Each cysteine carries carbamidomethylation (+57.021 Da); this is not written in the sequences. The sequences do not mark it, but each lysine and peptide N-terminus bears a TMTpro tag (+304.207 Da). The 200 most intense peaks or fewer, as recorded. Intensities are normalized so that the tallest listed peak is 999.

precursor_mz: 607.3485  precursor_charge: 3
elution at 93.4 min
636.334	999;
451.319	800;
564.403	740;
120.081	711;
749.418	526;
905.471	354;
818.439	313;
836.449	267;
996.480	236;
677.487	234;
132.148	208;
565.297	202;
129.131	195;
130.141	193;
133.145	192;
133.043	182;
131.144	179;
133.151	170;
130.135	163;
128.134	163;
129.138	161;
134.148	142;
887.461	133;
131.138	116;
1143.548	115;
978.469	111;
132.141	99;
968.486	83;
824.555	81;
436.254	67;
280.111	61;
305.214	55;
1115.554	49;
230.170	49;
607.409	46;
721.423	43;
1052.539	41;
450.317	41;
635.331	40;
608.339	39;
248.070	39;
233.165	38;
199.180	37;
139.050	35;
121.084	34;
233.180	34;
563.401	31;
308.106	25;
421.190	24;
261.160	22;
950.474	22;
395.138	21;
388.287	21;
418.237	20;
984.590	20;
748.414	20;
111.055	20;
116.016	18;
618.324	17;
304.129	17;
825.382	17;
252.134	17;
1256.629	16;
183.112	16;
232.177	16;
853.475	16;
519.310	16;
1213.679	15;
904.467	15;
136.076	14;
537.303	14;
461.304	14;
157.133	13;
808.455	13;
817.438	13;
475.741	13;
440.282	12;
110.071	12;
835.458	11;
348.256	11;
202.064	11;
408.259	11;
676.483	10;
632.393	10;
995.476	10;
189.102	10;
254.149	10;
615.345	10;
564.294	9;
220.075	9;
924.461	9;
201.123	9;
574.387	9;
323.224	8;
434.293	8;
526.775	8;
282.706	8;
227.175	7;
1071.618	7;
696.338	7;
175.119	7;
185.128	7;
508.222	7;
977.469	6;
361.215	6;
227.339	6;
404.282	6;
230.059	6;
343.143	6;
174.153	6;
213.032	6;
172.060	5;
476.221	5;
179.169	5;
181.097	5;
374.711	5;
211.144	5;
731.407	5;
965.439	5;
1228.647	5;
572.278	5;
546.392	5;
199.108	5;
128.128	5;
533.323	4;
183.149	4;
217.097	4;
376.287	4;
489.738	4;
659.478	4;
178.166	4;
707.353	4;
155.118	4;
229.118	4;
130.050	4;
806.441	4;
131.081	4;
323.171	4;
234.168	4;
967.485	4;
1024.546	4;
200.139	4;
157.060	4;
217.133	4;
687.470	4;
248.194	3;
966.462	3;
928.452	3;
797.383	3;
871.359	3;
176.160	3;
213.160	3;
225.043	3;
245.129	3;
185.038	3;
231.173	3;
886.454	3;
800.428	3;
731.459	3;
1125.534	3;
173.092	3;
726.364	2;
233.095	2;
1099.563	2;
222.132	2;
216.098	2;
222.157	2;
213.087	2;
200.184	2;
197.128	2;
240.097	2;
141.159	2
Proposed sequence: MEALSCFLIK
Match confidence: 0.99
Could also be: none
Modifications: only the fixed ones
Chemical formula: C70[13C]14H140N14[15N]4O21S2
Calculated mass: 1819.0233 Da
Share of listed intensity explained: 84%
Backbone bonds with an ion: 9 of 9
Species: Rattus norvegicus
Peak annotations:
y1 451.319
y2 564.403
y2(2+) 282.706
y3 677.487
y4 824.555
y5 984.590
y6 1071.618
b1 436.254
b2 565.297
b3 636.334
b4 749.418
b5 836.449
b6 996.480
b7 1143.548
b8 1256.629
y1-NH3 434.293
y2-H2O 546.392
y3-H2O 659.478
b3-H2O 618.324
b4-H2O 731.407
b5-H2O 818.439
b6-H2O 978.469
b7-H2O 1125.534
a1 408.259
a2 537.303
a4 721.423
a5 808.455
a6 968.486
a7 1115.554
internal AL-CO 157.133
internal LS-H2O 183.112
internal AL 185.128
internal LI-CO 199.180
internal LS 201.123
internal SC-CO 220.075
internal LI 227.175
internal SC-H2O 230.059
internal FL-CO 233.165
internal SC 248.070
internal FL 261.160
internal CF-CO 280.111
internal CF 308.106
internal SCF 395.138
internal CFL 421.190
internal LSCF 508.222
imm F 120.081
imm C(cam) 133.043
whole tag 305.214
reporter ion 128.128
reporter ion 128.134
reporter ion 129.131
reporter ion 129.138
reporter ion 130.135
reporter ion 130.141
reporter ion 131.138
reporter ion 131.144
reporter ion 132.141
reporter ion 132.148
reporter ion 133.145
reporter ion 133.151
reporter ion 134.148
imm F isotope 121.084
internal LI-CO isotope 200.184
internal FL-CO isotope 234.168

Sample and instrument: The material is from Rattus norvegicus. The sample: material: hippocampus; time: aged (70 weeks old at start); tmt mix: ethanol gavage and water gavage rats; fraction: 21. Peptides were generated by digestion with trypsin. For these measurements the instrument was Q Exactive HF.